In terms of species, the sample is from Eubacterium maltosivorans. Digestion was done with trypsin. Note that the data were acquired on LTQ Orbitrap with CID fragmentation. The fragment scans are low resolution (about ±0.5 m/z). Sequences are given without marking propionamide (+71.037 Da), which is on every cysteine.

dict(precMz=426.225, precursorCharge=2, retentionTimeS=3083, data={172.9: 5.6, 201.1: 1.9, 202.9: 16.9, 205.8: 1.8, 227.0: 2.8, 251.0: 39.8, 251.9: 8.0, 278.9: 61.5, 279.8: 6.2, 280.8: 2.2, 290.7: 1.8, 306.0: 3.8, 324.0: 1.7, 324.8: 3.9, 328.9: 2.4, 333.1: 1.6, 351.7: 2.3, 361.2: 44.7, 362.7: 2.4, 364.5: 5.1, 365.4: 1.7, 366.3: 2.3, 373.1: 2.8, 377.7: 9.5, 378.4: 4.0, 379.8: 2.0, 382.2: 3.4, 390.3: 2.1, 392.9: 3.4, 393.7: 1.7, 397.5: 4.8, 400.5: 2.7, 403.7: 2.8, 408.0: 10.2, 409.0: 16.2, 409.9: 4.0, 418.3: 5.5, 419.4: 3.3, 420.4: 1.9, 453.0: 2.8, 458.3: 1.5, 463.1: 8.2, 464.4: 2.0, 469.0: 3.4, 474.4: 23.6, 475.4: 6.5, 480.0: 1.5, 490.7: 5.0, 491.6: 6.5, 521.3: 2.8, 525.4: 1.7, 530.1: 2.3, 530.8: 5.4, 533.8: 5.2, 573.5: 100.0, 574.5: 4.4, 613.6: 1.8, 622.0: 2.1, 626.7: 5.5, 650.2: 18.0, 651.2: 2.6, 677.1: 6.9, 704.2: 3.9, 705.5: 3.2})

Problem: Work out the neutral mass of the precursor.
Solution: By the relation M = (m/z − 1.00728) × 2, M is 850.435 Da.

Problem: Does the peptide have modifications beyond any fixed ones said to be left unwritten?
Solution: The answer is no.

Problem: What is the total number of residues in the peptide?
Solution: Length: 7 residues.

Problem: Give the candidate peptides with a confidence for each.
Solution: FMVIGER (95%)

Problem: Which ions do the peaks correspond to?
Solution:
| m/z | ion |
|---|---|
| 251.0 | a_2 |
| 361.2 | y_3 |
| 474.4 | y_4 |
| 475.4 | y_4 isotope |
| 573.5 | y_5 |
| 574.5 | y_5 isotope |

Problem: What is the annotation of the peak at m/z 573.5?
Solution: What appears at m/z 573.5 is y_5, namely the last 5 residues (VIGER), charge 1+.

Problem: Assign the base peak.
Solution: mz=573.5; ion=y_5; description=the last 5 residues (VIGER), charge 1+

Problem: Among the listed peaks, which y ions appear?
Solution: y3, y4 and y5.

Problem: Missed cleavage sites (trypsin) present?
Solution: No missed sites.